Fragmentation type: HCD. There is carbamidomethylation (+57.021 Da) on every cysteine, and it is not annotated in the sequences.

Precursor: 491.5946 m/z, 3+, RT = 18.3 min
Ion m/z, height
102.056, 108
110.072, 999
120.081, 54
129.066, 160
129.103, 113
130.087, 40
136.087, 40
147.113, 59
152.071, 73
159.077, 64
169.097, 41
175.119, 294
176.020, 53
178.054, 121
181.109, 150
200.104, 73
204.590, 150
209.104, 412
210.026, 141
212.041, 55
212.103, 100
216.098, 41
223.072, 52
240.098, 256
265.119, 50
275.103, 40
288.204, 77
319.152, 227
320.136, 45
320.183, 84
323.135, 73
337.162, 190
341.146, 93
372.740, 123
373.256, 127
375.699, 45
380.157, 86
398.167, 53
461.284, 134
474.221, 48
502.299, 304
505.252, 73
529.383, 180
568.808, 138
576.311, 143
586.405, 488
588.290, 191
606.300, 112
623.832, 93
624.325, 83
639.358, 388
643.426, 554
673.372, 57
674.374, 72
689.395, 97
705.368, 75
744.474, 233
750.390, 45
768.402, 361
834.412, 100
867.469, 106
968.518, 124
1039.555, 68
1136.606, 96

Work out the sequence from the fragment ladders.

Precursor m/z 491.5946 at 3+ works out to 1471.762 Da neutral mass.

y series | from C-terminus | start H2O + H+ (19.018):
y1 175.119: +156.101 = R
y3 373.256: +198.137 = perhaps V + V
y4 502.299: +129.043 = E
y5 639.358: +137.059 = H
y6 768.402: +129.044 = E
y7 867.469: +99.067 = V
y8 968.518: +101.049 = T
y9 1039.555: +71.037 = A
y10 1136.606: +97.051 = P
From the end of the y ladder to the whole peptide (MH+): 336.16 = an open gap

b ladder, read from the N-terminal end, beginning with a proton (1.007):
b2 209.104: +208.097 = a gap that fits A + H (order open)
b3 337.162: +128.058 = Q
b5 505.252: +168.090 = a gap that fits A + P (order open)
b6 606.300: +101.048 = T
b7 705.368: +99.068 = V
b8 834.412: +129.044 = E

What the steps support is <208.097>QPATVEHE<198.137>R; they leave the rest open.

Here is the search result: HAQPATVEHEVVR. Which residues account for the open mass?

- HA: calculated 208.096, observed 208.097
- VV: calculated 198.137, observed 198.137
Whole peptide: calculated 1471.753 Da, measured 1471.762.

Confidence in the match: high, 99%
Assigned peaks: y1 175.119, y3 373.256, y4 502.299, y5 639.358, y5++ 320.183, y6 768.402, y7 867.469, y8 968.518, y9 1039.555, y10 1136.606, y10++ 568.808, b2 209.104, b3 337.162, b5 505.252, b6 606.300, b7 705.368, b8 834.412, y6-H2O 750.390, y6-H2O++ 375.699, y11-H2O++ 623.832, y11-NH3++ 624.325, b3-H2O 319.152, b3-NH3 320.136, b6-H2O 588.290, a2 181.109, PA internal 169.097, AQ internal 200.104, Imm-E 102.056, Imm-H 110.072